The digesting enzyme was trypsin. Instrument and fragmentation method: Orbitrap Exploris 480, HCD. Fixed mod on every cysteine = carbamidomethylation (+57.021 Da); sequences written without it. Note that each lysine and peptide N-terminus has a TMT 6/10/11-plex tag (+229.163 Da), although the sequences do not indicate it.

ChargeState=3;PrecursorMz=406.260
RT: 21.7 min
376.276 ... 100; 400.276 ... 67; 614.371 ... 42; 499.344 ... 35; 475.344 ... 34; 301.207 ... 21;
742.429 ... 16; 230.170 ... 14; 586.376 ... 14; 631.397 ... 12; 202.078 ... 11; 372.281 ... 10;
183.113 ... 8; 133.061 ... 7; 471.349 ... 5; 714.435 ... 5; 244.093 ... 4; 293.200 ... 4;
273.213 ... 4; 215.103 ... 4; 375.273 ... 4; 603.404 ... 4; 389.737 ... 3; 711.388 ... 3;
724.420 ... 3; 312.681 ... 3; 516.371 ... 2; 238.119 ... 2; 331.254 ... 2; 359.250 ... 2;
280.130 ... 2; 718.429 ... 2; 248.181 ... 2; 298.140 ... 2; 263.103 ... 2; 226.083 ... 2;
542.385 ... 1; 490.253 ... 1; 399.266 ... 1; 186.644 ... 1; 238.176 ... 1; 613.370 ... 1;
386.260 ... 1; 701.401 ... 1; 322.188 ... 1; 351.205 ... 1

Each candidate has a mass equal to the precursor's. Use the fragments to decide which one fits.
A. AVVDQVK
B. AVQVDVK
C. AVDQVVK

(A)

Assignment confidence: confident, 99%
Peak labels:
  376.276 y1
  400.276 b2
  614.371 b4
  499.344 b3
  475.344 y2
  301.207 b1
  742.429 b5
  230.170 cleaved tag
  586.376 y3-NH3
  372.281 a2
  471.349 a3
  714.435 a5
  244.093 int. DQ
  273.213 a1
  215.103 int. VD
  603.404 y3
  724.420 b5-H2O
  359.250 y1-NH3
  718.429 y4
  238.176 y2^2
  701.401 y4-NH3
  351.205 y4-NH3^2